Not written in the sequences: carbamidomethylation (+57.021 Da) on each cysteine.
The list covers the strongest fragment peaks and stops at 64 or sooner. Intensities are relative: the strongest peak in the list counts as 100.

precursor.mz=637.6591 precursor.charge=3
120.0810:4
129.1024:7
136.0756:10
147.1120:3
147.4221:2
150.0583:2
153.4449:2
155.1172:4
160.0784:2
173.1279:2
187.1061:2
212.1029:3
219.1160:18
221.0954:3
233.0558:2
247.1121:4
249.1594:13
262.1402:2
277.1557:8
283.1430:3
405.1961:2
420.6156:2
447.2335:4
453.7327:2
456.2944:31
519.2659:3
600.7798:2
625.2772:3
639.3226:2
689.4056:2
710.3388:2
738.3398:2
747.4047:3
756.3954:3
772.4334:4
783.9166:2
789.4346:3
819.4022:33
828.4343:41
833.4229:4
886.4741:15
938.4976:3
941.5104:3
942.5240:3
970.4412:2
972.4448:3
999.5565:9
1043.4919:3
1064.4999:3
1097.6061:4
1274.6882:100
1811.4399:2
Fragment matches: y1-H2O (129.1024) | immonium Y (136.0756) | y1 (147.1120) | a2 (219.1160) | b2 (247.1121) | y3 (447.2335) | internal-PGNLH (519.2659) | y7 (828.4343) | y8 (941.5104) | b9 (970.4412) | y10 (1097.6061)
Hits:
#1 M[Oxidation]VVAMEHGVIPGNLHYK: 0.85
#2 MVVAM[Oxidation]EHGVIPGNLHYK: 0.05
Molecular formula: C85H135N23O23S2
Mass error: +0.6 ppm
Cleavages seen: 6 of 16
Protein: Fatty acid synthase (LOC113498344, A0A7E5W0P0)
Protein positions: 356-372
Residues the ladder does not order: M1-V2, V3-H7, G8-V9, P11-L14, H15-Y16

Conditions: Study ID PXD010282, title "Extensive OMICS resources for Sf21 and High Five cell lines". Species in the dataset: Spodoptera frugiperda and Trichoplusia ni. Sample conditions: strain: High Five; material: cells; extract: tryptic peptides, high pH reversed-phase prefractionated; method: MaxQuant Andromeda peak list, HCD FTMS. Digested with trypsin. Processing: isotope clusters collapsed and converted to charge 1; other peaks left as measured.